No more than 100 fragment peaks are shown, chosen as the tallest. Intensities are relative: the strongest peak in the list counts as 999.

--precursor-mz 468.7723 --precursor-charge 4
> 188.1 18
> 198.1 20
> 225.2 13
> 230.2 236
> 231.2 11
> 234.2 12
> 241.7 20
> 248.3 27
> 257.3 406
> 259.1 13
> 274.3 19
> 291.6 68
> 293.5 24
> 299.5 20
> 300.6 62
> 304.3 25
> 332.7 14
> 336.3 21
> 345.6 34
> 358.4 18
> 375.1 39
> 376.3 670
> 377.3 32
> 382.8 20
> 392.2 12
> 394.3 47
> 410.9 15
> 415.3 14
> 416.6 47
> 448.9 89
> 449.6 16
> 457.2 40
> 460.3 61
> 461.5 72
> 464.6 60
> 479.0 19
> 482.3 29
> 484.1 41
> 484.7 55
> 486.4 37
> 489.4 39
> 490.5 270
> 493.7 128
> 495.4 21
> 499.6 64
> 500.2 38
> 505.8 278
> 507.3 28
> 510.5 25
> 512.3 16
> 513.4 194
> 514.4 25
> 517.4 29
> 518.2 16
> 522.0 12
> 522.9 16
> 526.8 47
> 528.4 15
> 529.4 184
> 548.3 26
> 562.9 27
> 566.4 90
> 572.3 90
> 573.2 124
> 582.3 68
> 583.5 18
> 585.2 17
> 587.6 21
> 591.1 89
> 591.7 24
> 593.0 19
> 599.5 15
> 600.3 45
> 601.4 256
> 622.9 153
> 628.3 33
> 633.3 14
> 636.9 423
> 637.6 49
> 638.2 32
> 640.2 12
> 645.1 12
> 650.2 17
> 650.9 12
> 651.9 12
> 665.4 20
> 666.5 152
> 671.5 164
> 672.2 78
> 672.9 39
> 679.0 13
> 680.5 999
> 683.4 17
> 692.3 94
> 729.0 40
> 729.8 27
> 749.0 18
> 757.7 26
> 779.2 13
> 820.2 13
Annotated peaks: 257.3: y2++ | 376.3: y1 | 377.3: y1 isotope | 448.9: y6++ or y9+++ | 495.4: y2-H2O | 513.4: y2 | 514.4: y2 isotope | 526.8: y7++ | 529.4: b2 | 591.1: y8++ | 600.3: y3 | 601.4: b7++ | 636.9: b8++ | 671.5: y4 or b9-H2O++ | 680.5: b9++ | 692.3: b3 | 729.0: y10++
Assignment: (+229.16)-WLYQRPQASHK(+229.16)
How sure: firm
PTMs: a TMT 6/10/11-plex tag on the N-terminus and a TMT 6/10/11-plex tag on K11
Molecular formula: C81[13C]8H136N22[15N]2O20
Calculated mass: 1871.0572 Da
Source protein: Uroporphyrinogen decarboxylase (Urod, P70697)
Species: Mus musculus
Measured neutral mass: 1871.060 Da
Order taken from the database: R5-Q7

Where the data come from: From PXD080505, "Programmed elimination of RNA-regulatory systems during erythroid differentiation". Organisms in this study: Homo sapiens and Mus musculus. Recorded for this sample: material: sorted blood reticulocytes; method: TMT multiplexed, SPS-MS3 with FAIMS; fraction: BPRP fraction 08. For digestion, trypsin was used. Fragmentation method: CID. Fragment m/z values are accurate only to about 0.5.